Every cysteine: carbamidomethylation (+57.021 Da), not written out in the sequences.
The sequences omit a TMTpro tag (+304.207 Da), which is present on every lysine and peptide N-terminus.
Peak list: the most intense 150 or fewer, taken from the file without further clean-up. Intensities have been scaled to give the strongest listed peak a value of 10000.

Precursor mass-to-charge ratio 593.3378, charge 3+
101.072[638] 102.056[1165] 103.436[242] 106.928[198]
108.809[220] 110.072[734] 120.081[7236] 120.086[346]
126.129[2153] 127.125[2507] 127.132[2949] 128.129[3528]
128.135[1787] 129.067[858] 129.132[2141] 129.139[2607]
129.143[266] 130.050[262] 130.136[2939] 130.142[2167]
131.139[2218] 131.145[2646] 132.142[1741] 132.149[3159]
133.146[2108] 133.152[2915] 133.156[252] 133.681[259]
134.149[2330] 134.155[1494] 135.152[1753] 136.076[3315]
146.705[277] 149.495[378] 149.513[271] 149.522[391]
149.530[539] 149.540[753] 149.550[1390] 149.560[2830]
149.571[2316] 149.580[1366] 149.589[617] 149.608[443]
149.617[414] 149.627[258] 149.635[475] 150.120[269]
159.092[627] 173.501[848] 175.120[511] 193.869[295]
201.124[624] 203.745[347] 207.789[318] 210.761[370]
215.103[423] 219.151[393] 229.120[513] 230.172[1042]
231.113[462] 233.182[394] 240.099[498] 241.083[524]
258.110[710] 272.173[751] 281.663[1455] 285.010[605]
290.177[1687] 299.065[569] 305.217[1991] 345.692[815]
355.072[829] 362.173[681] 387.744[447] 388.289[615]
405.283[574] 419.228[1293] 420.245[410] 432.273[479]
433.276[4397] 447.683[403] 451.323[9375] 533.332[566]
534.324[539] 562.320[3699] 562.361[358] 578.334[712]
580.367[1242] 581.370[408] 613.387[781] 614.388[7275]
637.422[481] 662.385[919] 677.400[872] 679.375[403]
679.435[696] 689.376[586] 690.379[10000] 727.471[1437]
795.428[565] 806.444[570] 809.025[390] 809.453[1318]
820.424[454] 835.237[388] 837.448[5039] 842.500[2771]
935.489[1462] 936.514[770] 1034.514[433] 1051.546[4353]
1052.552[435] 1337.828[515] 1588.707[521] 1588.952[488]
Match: QEQFVDLYK
Posterior probability: 99%
Formula: C70[13C]14H130N14[15N]4O23
Explained intensity: 72%
Measured neutral mass: 1776.992 Da
Residues whose order the peaks leave open: none
Peak assignments:
y1+	451.32
y2+	614.39
y3+	727.47
y4+	842.50
b1+	433.28
b2+	562.32
b3+	690.38
b4+	837.45
b5+	936.51
b6+	1051.55
b4-NH3+	820.42
b6-NH3+	1034.51
a1+	405.28
a2+	534.32
a3+	662.39
a4+	809.45
internal DL-CO	201.12
internal VD	215.10
internal DL	229.12
internal EQ-H2O	240.10
internal EQ	258.11
internal FVD	362.17
imm(Q)	101.07
imm(E)	102.06
imm(F)	120.08
imm(Y)	136.08
tag ion	305.22
tag reporter	126.13
tag reporter	127.13
tag reporter	127.13
tag reporter	128.13
tag reporter	128.14
tag reporter	129.13
tag reporter	129.14
tag reporter	129.14
tag reporter	130.14
tag reporter	130.14
tag reporter	131.14
tag reporter	131.15
tag reporter	132.14
tag reporter	132.15
tag reporter	133.15
tag reporter	133.15
tag reporter	133.16
tag reporter	134.15
tag reporter	134.16
tag reporter	135.15
b6+ 13C	1052.55
Likely also present: CLVEEYVEK (3+), giving b2+ 578.33, y2+ 580.37, b3+ 677.40, y3+ 679.44, b4+ 806.44, b5+ 935.49

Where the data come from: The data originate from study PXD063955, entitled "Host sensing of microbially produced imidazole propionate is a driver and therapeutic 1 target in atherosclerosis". The sample was taken from Mus musculus. Digestion protease: trypsin. Note that the data were acquired on Orbitrap Fusion with HCD fragmentation.